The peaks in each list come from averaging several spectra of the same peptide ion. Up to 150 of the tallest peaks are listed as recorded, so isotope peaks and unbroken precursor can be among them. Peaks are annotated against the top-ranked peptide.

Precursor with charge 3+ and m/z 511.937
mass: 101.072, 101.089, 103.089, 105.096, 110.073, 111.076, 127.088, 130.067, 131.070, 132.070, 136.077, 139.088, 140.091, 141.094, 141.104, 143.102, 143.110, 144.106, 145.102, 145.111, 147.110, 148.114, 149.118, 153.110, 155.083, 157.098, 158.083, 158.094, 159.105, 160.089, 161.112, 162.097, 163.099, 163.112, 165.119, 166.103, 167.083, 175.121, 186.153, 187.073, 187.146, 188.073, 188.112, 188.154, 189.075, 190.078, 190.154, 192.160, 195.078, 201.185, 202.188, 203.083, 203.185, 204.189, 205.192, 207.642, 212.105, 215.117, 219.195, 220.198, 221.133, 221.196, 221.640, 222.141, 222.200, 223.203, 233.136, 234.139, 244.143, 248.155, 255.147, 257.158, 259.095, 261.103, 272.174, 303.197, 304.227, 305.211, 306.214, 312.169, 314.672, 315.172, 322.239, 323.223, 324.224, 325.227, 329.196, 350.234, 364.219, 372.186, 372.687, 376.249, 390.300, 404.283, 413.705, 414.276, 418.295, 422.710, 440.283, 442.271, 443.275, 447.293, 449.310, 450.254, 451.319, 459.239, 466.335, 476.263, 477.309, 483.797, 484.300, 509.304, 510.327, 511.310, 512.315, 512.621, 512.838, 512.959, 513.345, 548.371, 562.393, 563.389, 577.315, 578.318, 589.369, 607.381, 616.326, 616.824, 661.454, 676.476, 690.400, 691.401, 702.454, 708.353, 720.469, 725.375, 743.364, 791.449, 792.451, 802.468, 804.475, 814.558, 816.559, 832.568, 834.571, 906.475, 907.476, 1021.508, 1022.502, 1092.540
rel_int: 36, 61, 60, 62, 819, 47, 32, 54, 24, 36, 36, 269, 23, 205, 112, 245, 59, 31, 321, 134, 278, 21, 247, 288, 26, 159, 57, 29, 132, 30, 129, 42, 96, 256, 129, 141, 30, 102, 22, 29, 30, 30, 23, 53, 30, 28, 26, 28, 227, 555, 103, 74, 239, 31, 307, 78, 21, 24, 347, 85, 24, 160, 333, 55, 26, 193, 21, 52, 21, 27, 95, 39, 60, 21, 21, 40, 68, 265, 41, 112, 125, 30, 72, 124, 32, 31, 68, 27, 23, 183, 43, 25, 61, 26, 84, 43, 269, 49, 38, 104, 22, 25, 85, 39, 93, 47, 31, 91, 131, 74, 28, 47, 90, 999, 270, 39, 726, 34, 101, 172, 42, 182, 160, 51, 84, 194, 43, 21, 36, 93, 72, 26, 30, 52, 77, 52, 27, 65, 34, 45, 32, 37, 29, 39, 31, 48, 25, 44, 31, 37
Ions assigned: y1 = 175.121 | y2 = 272.174 | y3 = 329.196 | y4 = 476.263 | y5 = 577.315 | y6 = 690.400 | y7 = 791.449 | y8 = 906.475 | y9 = 1021.508 | y10 = 1092.540 | b1 = 442.271 | b1(2+) = 221.640 | b2(2+) = 257.158 | b3(2+) = 314.672 | b4 = 743.364 | b4(2+) = 372.186 | b5(2+) = 422.710 | y1-NH3 = 158.094 | y2-NH3 = 255.147 | y3-NH3 = 312.169 | y4-NH3 = 459.239 | b2-H2O(2+) = 248.155 | b5-H2O(2+) = 413.705 | a1 = 414.276 | H immonium = 110.073 | whole tag = 305.211 | H immonium isotope = 111.076 | b1(2+) isotope = 222.141 | whole tag isotope = 306.214 | b3(2+) isotope = 315.172 | b4(2+) isotope = 372.687 | b1 isotope = 443.275 | y5 isotope = 578.318 | y6 isotope = 691.401 | y7 isotope = 792.451 | y8 isotope = 907.476 | y9 isotope = 1022.502
Hits:
1) (itraq8)-HADN(deam)TLTFGPR (confident, 99%)
Mods: an iTRAQ 8-plex tag on the N-terminus and deamidation on N4
Chemical formula: C60[13C]7H104N19[15N]O21
Calculated monoisotopic mass: 1532.7890 Da
Intensity explained: 23%
Bond coverage: 10 of 10
Protein match: Large ribosomal subunit protein uL6 (rplF, P0AG55)
Residues: 45-55
Residues whose order the peaks leave open: none

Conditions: The sample was obtained from Escherichia coli. Precursor fragmentation: HCD.